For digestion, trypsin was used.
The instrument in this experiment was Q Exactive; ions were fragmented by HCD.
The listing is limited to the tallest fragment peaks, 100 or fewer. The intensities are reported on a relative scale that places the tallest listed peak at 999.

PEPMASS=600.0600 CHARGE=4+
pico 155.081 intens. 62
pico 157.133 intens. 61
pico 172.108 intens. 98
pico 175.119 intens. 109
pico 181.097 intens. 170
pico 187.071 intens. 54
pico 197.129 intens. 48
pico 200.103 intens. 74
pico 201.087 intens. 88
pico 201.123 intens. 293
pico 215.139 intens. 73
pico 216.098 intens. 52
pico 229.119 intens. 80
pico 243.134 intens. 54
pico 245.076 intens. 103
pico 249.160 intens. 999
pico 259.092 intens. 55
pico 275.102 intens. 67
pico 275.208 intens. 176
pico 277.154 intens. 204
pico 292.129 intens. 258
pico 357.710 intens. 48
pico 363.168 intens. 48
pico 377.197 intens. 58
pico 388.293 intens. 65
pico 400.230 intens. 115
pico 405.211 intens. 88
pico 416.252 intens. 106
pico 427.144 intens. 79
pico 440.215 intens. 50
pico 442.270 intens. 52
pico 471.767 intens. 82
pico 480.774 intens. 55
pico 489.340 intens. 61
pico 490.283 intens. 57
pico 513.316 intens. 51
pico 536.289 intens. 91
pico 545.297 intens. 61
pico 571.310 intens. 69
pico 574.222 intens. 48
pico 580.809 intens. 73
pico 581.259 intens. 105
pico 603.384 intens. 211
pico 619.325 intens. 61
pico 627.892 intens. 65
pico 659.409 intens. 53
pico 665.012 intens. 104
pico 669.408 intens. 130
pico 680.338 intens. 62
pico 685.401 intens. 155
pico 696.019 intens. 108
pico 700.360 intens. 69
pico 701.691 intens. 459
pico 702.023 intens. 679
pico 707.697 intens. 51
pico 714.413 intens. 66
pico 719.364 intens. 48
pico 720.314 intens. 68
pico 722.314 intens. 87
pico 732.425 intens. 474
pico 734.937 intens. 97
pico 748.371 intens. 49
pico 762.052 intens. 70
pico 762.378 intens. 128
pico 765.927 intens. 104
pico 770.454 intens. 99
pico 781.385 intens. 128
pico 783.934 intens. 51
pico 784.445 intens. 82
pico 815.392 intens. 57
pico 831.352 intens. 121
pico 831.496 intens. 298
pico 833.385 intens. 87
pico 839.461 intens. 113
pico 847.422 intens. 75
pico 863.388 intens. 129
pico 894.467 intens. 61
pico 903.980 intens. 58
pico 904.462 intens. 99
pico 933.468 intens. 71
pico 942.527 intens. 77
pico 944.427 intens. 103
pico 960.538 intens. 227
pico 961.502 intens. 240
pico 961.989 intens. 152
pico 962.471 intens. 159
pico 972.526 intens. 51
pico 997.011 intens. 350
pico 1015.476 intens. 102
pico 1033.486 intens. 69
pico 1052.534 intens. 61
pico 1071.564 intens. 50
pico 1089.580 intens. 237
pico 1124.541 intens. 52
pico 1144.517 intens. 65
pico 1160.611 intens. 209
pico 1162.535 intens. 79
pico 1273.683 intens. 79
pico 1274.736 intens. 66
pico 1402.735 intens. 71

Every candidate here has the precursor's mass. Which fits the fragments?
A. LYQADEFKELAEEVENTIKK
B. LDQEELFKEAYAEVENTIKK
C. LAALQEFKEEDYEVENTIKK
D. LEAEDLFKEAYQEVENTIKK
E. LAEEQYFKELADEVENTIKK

Choice A (LYQADEFKELAEEVENTIKK).

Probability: 99%
What each peak is: 275.208 y2+; 388.293 y3+; 489.340 y4+; 603.384 y5+; 732.425 y6+; 831.496 y7+; 416.252 y7++; 960.538 y8+; 480.774 y8++; 1089.580 y9+; 545.297 y9++; 1160.611 y10+; 580.809 y10++; 1402.735 y12+; 765.927 y13++; 839.461 y14++; 903.980 y15++; 961.502 y16++; 997.011 y17++; 665.012 y17+++; 707.697 y18+++; 762.052 y19+++; 277.154 b2+; 405.211 b3+; 720.314 b6+; 1124.541 b9+; 714.413 y6-H2O+; 357.710 y6-H2O++; 942.527 y8-H2O+; 471.767 y8-H2O++; 1071.564 y9-H2O+; 536.289 y9-H2O++; 1052.534 y18-NH3++; 249.160 a2+; 172.108 internal-QA-CO; 187.071 internal-AD; 197.129 internal-TI-H2O; 200.103 internal-QA; 201.087 internal-AE; 201.123 internal-EV-CO; 215.139 internal-TI; 216.098 internal-NT; 229.119 internal-EV; 243.134 internal-EL; 245.076 internal-DE; 259.092 internal-EE; 292.129 internal-YQ; 363.168 internal-YQA; 442.270 internal-KELA